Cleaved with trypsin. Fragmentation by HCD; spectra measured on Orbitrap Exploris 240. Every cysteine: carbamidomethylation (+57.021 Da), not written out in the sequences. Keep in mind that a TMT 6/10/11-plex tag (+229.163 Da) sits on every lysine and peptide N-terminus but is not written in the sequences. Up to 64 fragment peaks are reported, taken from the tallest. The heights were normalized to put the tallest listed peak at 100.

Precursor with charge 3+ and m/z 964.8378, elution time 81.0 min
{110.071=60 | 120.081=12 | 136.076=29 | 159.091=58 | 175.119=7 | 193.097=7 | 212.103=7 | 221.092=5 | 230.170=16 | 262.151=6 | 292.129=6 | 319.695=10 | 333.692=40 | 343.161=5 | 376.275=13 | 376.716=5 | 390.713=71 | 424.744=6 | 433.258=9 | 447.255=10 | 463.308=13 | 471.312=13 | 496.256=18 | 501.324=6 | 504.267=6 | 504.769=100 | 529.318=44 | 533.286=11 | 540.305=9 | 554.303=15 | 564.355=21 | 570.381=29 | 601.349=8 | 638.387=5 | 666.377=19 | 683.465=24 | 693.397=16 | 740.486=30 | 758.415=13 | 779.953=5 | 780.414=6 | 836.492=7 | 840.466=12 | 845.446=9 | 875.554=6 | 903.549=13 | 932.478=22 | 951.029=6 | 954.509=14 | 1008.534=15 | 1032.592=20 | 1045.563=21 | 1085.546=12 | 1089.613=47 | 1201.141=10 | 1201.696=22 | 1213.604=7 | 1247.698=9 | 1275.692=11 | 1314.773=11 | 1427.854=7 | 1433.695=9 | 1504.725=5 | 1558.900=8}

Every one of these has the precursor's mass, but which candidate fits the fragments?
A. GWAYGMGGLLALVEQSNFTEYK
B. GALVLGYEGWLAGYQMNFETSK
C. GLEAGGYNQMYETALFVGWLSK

GALVLGYEGWLAGYQMNFETSK, choice B. Totals of matched b and y ions: 1 for A, 18 for B and 4 for C.

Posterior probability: 0.99
Labelled peaks: 120.081 (F immonium), 136.076 (Y immonium), 159.091 (W immonium), 230.170 (intact tag), 292.129 (internal AGY), 376.275 (y1), 463.308 (y2), 471.312 (b3), 564.355 (y3), 570.381 (b4), 683.465 (b5), 693.397 (y4), 740.486 (b6), 840.466 (y5), 875.554 (a7), 903.549 (b7), 954.509 (y6), 1032.592 (b8), 1085.546 (y7), 1089.613 (b9), 1213.604 (y8), 1247.698 (a10), 1275.692 (b10), 1433.695 (y10), 1504.725 (y11)